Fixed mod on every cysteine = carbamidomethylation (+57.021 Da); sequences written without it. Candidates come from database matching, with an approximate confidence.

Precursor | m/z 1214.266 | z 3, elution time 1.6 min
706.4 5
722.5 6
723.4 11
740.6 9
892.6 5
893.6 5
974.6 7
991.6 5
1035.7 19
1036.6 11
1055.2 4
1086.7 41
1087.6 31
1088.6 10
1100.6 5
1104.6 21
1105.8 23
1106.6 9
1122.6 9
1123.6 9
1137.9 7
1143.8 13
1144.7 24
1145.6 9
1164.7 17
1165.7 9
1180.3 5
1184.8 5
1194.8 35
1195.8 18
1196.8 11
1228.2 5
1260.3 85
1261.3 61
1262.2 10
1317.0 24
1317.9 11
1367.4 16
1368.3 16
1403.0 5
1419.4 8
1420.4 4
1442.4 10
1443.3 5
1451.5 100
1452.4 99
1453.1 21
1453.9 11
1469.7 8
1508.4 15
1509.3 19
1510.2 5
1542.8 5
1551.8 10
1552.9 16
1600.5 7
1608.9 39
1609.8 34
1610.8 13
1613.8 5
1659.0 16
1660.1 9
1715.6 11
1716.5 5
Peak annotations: 722.5 is b7-H2O; 723.4 is b7-NH3; 740.6 is b7; 991.6 is b10-H2O; 1035.7 is y8; 1036.6 is y8 M+1; 1086.7 is y18^2; 1104.6 is b11-H2O; 1122.6 is b11; 1143.8 is y30^3 or y19^2; 1164.7 is y9; 1165.7 is y9 M+1; 1194.8 is y20^2; 1260.3 is y21^2; 1317.0 is y22^2; 1367.4 is y23^2; 1403.0 is y24^2; 1442.4 is y25-H2O^2; 1451.5 is y25^2; 1469.7 is b14; 1508.4 is y26^2; 1542.8 is y27-H2O^2; 1551.8 is y27^2; 1608.9 is y28^2
Candidates, best first:
1. VILVNSNPATIMTDPEM[+15.9949]ADATYIEPIHWEVVR	90%
PTMs: oxidation on M17
Theoretical neutral mass: 3639.7953 Da
Backbone bonds with an ion: 12 of 31
Precursor neutral mass: 3639.776 Da
Stretches of unproven order: V1-V4, T13-D14, P15-I23, P25-R32

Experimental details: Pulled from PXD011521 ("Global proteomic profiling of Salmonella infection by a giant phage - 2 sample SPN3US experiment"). Proteins were proteolysed with trypsin. Tandem mass spectra were obtained on LTQ Orbitrap Velos. Expect fragment mass errors of up to 0.5 m/z.